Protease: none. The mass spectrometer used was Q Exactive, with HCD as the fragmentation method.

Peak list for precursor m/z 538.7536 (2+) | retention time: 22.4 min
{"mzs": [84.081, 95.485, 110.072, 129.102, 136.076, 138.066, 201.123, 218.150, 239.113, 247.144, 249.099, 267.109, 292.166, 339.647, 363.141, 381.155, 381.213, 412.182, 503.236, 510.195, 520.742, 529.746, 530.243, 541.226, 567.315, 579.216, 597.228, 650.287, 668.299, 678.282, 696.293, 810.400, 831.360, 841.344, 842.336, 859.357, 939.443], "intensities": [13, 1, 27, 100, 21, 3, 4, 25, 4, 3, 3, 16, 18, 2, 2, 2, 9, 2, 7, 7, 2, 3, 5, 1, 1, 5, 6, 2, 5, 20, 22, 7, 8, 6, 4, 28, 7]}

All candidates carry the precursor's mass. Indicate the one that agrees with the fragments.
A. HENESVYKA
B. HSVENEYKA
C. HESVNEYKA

It's A: HENESVYKA.

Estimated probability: 99%
Assigned peaks: 218.150 is y2 | 381.213 is y3 | 567.315 is y5 | 810.400 is y7 | 939.443 is y8 | 267.109 is b2 | 381.155 is b3 | 510.195 is b4 | 597.228 is b5 | 696.293 is b6 | 859.357 is b7 | 201.123 is y2-NH3 | 249.099 is b2-H2O | 363.141 is b3-H2O | 579.216 is b5-H2O | 678.282 is b6-H2O | 339.647 is b6-H2O²⁺ | 841.344 is b7-H2O | 842.336 is b7-NH3 | 239.113 is a2 | 668.299 is a6 | 831.360 is a7 | 529.746 is precursor-H2O²⁺ | 530.243 is precursor-NH3²⁺ | 292.166 is internal-YK | 84.081 is immonium K-NH3 | 110.072 is immonium H | 136.076 is immonium Y